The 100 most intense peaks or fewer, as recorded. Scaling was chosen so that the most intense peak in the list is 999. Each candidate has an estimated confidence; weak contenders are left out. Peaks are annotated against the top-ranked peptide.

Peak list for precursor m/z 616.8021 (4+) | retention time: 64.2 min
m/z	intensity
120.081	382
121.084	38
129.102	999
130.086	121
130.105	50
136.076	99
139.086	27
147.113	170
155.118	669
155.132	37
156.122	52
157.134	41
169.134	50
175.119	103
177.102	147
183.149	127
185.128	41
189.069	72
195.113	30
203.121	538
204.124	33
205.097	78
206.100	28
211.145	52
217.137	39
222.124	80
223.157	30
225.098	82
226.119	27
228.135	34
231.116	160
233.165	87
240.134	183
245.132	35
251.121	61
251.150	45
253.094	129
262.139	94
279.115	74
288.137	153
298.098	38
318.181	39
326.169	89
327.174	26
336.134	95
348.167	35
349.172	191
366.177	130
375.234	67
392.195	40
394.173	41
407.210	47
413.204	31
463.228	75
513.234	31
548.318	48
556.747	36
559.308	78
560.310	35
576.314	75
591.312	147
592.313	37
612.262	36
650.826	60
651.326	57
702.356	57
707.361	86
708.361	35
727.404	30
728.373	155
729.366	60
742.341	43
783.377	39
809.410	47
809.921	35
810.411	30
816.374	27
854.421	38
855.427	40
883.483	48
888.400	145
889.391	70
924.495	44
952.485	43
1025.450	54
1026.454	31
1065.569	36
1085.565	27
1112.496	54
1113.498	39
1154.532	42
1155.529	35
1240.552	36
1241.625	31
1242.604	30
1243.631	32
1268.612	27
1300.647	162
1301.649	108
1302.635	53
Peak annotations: 120.081 -> imm(F) | 240.134 -> b2-H2O | 728.373 -> y6 | 591.312 -> y5 | 888.400 -> y7 | 175.119 -> y1 | 375.234 -> y3 | 702.356 -> b6-H2O | 1025.450 -> y8 | 1112.496 -> y9 | 742.341 -> y12-NH3++ | 1113.498 -> y9 M+1 | 121.084 -> imm(F) M+1 | 592.313 -> y5 M+1 | 1240.552 -> y10 | 556.747 -> y9++ | 612.262 -> y10-NH3++ | 1026.454 -> y8 M+1 | 513.234 -> y8++ | 816.374 -> y13++
Call: EKPLDHLMFIQSHC[+57.0215]HSEISR, 0.99
Formula: C106H166N32O32S2
Calculated monoisotopic mass: 2463.1787 Da
Error: +0.2 ppm
Intensity explained: 19%
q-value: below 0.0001
Protein match: Plasmid-related membrane protein (PMI2454, B4EWS1)
Location: 324-343
Species: Proteus mirabilis
Stretches of unproven order: E1-L7, M8-I10, S16-E17, I18-S19
Apparently also in the isolation window: VMGFIGGTSDRPAPISDK (3+, m/z 616.65): 147.113 -> y1 | 231.116 -> b2 | 262.139 -> y2 | 288.137 -> b3 | 349.172 -> y3 | 559.308 -> y5 | 727.404 -> y7 | 1085.565 -> y10 | 1243.631 -> y12 | 1300.647 -> y13

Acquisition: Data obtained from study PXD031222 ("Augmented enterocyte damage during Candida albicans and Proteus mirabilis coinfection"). Organisms in this study: Candida albicans and Proteus mirabilis HI4320. Conditions of this sample: strain: HI4320; medium: KBM cell culture medium; treatment: none (unconditioned medium); time: 5 h. The protein sample was treated with trypsin for digestion. The mass spectrometer was Q Exactive HF.